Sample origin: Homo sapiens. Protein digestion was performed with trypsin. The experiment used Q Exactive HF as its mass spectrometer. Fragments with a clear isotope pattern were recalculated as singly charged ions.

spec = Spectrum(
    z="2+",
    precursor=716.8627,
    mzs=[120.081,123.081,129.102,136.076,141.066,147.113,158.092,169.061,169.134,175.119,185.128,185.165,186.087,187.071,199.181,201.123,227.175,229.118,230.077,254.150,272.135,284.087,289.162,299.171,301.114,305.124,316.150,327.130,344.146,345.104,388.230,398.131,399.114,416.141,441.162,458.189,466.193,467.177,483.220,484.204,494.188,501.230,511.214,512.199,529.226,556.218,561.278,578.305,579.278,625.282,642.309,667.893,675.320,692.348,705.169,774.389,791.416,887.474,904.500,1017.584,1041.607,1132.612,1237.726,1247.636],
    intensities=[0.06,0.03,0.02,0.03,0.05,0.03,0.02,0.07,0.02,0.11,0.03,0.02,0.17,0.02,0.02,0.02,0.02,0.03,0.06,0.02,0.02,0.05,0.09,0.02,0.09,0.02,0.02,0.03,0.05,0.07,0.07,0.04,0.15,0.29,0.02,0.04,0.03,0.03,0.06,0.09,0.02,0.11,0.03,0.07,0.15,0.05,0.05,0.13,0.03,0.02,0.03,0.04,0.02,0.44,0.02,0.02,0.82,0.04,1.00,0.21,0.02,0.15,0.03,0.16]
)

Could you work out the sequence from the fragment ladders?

Taking the precursor at m/z 716.8627 with its charge of 2+, we get a neutral mass of 1431.711 Da.

From the C-terminus, the y series, with water plus one proton (19.018) as its origin:
y1 175.119: +156.101 = R
y2 289.162: +114.043 = N
y3 388.230: +99.068 = V
y4 578.305: +190.075 = W(+3.99)
y5 692.348: +114.043 = N
y6 791.416: +99.068 = V
y7 904.500: +113.084 = L/I
y8 1017.584: +113.084 = L/I
y9 1132.612: +115.028 = D
y10 1247.636: +115.024 = D
MH+ - last y ion: 185.08 = a gap that fits A + N, or G + Q (order open)

b fragments, read from the N-terminus, starting with one proton (1.007):
b2 186.087: +185.080 = a gap that fits A + N, or G + Q (order open)
b3 301.114: +115.027 = D
b4 416.141: +115.027 = D
b5 529.226: +113.085 = L/I
b6 642.309: +113.083 = L/I

Sequence with mass gaps: (185.080 Da)DDLLVNW(+3.99)VNR. Each L may be isoleucine.

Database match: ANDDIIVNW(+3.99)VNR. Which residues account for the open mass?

The gap of 185.080 is AN, calculated 185.080.
Whole peptide: calculated 1431.711 Da, measured 1431.711.

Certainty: 0.90
What each peak is: y7 = 904.500, y6 = 791.416, y5 = 692.348, b4 = 416.141, y8 = 1017.584, b2 = 186.087, y10 = 1247.636, b5 = 529.226, y9 = 1132.612, b4-NH3 = 399.114, y4 = 578.305, a5 = 501.230, y1 = 175.119, y2 = 289.162, b3 = 301.114, y3 = 388.230, NDD internal = 345.104, b2-NH3 = 169.061, b5-NH3 = 512.199, ND internal = 230.077, DDI internal = 344.146, b3-NH3 = 284.087, y4-NH3 = 561.278, y7-NH3 = 887.474, b4-H2O = 398.131, NDDI internal = 458.189, DI internal = 229.118, b5-H2O = 511.214, b6 = 642.309, II-CO internal = 199.181, y5-NH3 = 675.320, a2 = 158.092, y2-NH3 = 272.135, DI-CO internal = 201.123, II internal = 227.175, y6-NH3 = 774.389, NW(+3.99) internal = 305.124, b6-NH3 = 625.282